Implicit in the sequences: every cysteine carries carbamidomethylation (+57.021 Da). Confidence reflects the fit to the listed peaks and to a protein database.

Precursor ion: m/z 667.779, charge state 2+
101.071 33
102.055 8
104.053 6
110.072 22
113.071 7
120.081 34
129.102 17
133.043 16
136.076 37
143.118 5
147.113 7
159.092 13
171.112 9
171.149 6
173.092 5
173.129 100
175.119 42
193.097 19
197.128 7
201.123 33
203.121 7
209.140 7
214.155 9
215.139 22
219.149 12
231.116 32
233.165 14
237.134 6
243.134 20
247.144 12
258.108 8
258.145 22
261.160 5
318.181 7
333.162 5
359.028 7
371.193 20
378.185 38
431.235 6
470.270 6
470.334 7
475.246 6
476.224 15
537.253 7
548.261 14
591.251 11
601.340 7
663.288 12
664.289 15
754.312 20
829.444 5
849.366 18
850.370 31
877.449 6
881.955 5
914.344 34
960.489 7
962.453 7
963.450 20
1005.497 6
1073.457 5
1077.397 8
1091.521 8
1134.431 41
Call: SLGYCYDWDR, probability 0.99
Theoretical neutral mass: 1333.5397 Da; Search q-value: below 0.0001; Protein's organism: Myxococcus xanthus; Precursor neutral mass: 1333.543 Da; Order not fixed by the main ion series: S1-L2, W8-D9
Assigned peaks: y1 175.119, y3 476.224, y4 591.251, y5 754.312, y6 914.344, y7 1077.397, y8 1134.431, b2 201.123, b3 258.145, a2 173.129, C(cam) immonium 133.043, Y immonium 136.076, W immonium 159.092
Probable co-eluting peptide: LEQLWDACAAR (2+, m/z 666.82): b2 243.134, b3 371.193, y5 548.261, y6 663.288, y7 849.366, y8 962.453

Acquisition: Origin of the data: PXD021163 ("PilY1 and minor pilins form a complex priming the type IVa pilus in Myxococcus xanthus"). Species of origin: Myxococcus xanthus DK 1622. Recorded for this sample: strain: DK1622 derivative. The proteins were cleaved with trypsin. The measurements were made on Q Exactive.